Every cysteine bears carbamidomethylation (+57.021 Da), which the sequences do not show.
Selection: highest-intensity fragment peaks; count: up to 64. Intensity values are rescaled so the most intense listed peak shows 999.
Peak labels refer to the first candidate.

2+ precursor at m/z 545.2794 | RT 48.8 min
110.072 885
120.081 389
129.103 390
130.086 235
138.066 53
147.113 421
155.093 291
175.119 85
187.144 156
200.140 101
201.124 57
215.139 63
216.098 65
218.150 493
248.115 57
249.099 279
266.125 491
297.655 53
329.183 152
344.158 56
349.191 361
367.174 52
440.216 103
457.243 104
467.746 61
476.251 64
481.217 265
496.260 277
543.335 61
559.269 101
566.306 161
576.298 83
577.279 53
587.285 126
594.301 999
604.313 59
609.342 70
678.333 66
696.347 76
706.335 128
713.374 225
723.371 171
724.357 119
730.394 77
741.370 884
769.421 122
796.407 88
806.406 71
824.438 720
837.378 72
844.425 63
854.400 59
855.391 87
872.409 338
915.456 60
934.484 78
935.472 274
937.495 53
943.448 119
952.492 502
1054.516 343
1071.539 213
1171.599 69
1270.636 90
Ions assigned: [(110.072, "imm H"), (120.081, "imm F"), (129.103, "y1-H2O+"), (130.086, "y1-NH3+"), (147.113, "y1+"), (200.140, "y2-H2O+"), (201.124, "y2-NH3+"), (216.098, "internal TN"), (218.150, "y2+"), (248.115, "b2-H2O+"), (249.099, "b2-NH3+"), (266.125, "b2+"), (297.655, "b5++"), (329.183, "internal TNL"), (344.158, "internal QTN"), (349.191, "y3+"), (367.174, "b3+"), (457.243, "internal QTNL"), (467.746, "y8-H2O++"), (476.251, "internal TNLF"), (481.217, "b4+"), (496.260, "y4+"), (566.306, "a5+"), (577.279, "b5-NH3+"), (594.301, "b5+"), (609.342, "y5+"), (713.374, "a6+"), (741.370, "b6+"), (824.438, "y7+"), (854.400, "b7-H2O+"), (855.391, "b7-NH3+"), (872.409, "b7+"), (915.456, "a8+"), (934.484, "y8-H2O+"), (935.472, "y8-NH3+"), (943.448, "b8+"), (952.492, "y8+")]
Assignment: HQTNLFMAK
Estimated probability: 0.99
Formula: C48H76N14O13S | Intensity explained: 77% | Bond coverage: 8 of 8 | Order not fixed by the main ion series: none

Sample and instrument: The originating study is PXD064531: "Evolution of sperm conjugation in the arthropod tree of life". Conditions of this sample: organism: Cuerna striata; material: spermatostyles (pooled from several males); extract: SDS-PAGE gel slice, in-gel tryptic digest; fraction: gel slice 2. Proteins were digested with trypsin. The instrument was Orbitrap Fusion Lumos.